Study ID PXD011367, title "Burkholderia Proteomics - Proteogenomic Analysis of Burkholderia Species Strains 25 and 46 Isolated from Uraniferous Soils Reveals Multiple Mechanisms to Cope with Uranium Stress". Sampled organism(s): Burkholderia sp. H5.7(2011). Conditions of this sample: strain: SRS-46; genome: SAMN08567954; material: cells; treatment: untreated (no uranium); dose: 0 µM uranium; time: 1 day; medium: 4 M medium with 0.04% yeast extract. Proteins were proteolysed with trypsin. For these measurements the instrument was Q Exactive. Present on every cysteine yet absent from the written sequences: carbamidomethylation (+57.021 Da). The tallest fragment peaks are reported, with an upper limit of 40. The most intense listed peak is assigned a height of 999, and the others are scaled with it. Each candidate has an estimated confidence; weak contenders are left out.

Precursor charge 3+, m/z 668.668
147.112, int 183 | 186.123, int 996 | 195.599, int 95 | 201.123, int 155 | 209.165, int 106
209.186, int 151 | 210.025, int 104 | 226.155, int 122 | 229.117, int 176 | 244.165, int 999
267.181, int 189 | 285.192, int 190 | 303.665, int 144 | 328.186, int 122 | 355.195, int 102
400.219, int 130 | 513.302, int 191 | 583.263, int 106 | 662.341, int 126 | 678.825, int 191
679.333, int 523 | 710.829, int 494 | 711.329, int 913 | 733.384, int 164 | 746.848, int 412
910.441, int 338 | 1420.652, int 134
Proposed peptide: GKVDIAPGGYHFM[+15.9949]LEEPK (probable)
Modified residues: oxidation on M13
Matched intensity: 55%
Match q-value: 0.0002
Order not shown by the fragments: G1-K2, P7-E16
Ion assignments: 244.17 y2, 186.12 b2, 710.83 y12^2+, 513.30 b5, 285.19 b3, 267.18 b3-H2O, 147.11 y1, 229.12 int(DI), 201.12 int(DI-CO), 1420.65 y12, 400.22 b4, 328.19 int(VDI), 226.16 y2-H2O, 355.20 y3-H2O